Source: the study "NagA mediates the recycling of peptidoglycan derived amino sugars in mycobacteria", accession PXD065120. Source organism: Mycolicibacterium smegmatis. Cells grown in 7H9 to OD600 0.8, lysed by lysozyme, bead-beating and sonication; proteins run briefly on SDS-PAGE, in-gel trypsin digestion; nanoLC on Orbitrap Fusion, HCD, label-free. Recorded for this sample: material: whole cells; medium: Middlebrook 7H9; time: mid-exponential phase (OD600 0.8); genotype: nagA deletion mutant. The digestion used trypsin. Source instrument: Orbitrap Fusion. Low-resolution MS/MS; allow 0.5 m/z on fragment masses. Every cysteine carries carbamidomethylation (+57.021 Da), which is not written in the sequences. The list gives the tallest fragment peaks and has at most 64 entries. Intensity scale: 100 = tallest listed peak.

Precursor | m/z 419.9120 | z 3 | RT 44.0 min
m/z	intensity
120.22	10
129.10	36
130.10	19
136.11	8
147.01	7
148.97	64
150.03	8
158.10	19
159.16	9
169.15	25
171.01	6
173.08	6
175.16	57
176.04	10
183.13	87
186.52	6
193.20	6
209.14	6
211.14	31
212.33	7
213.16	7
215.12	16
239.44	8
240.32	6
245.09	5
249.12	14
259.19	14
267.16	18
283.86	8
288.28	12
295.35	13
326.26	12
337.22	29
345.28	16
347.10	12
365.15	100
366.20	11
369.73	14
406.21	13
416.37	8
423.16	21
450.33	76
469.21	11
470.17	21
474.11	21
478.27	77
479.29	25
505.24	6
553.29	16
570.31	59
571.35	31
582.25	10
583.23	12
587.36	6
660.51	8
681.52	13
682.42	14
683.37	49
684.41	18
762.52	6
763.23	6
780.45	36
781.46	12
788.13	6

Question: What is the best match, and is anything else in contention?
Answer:
1. RAHLPIFFTR (prob. 99%)

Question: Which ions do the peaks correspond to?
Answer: 365.15 (b(3)), 183.13 (b(3)(2+)), 478.27 (b(4)), 570.31 (y(4)), 175.16 (y(1)), 683.37 (y(5)), 129.10 (a(1)), 780.45 (y(6)), 211.14 (b(2)-NH3), 337.22 (a(3)), 479.29 (b(4) iso1), 423.16 (y(3)), 158.10 (y(1)-NH3), 684.41 (y(5) iso1), 553.29 (y(4)-NH3), 406.21 (y(3)-NH3), 288.28 (b(5)(2+)), 781.46 (y(6) iso1), 366.20 (b(3) iso1), 120.22 (imm(F))

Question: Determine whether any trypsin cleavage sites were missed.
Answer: 1 missed: after R1.